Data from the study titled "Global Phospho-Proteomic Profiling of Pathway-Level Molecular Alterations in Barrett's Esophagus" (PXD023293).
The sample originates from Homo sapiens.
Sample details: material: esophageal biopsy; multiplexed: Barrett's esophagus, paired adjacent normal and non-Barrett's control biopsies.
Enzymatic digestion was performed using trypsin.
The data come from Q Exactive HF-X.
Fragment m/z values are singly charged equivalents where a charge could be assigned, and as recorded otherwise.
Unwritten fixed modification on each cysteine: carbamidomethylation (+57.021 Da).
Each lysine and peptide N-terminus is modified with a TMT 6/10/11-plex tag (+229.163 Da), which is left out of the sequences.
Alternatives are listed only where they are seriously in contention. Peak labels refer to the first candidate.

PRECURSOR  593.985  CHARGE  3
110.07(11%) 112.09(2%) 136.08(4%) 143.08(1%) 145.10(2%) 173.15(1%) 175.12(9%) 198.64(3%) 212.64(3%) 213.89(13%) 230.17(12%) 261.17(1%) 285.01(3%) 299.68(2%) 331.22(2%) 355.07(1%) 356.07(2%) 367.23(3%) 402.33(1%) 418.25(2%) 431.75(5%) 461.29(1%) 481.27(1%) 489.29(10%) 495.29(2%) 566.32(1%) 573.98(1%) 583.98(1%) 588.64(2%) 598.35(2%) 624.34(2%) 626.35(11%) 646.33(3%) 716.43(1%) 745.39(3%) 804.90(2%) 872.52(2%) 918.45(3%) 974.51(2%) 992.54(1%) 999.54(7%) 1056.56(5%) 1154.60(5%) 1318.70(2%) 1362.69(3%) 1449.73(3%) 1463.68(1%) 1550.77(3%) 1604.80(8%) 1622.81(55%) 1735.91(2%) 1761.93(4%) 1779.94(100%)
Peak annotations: 175.12 y1 +R, 367.23 y4^2 +NKS, 431.75 y5^2 +E, 1154.60 y7 +YE, 646.33 y8^2 +H, 1362.69 y9 +A, 1449.73 y10 +S, 331.22 b1 +T, 418.25 b2 +S, 489.29 b3 +A, 626.35 b4 +H, 918.45 b6 +YE, 716.43 y4-17, 974.51 y6-17, 461.29 a3, 598.35 a4, 1779.94 prec, 110.07 immonium H, 112.09 immonium R-17, 136.08 immonium Y, 230.17 tag ion
Plausible peptides:
1) TSAHYEENKSR (confidence 99%)
PTMs: only the fixed ones
Theoretical neutral mass: 1778.9317 Da
Source protein: Cytoplasmic FMR1-interacting protein 1 (CYFIP1, Q7L576)
Location: 321-331
Observed mass: 1778.933 Da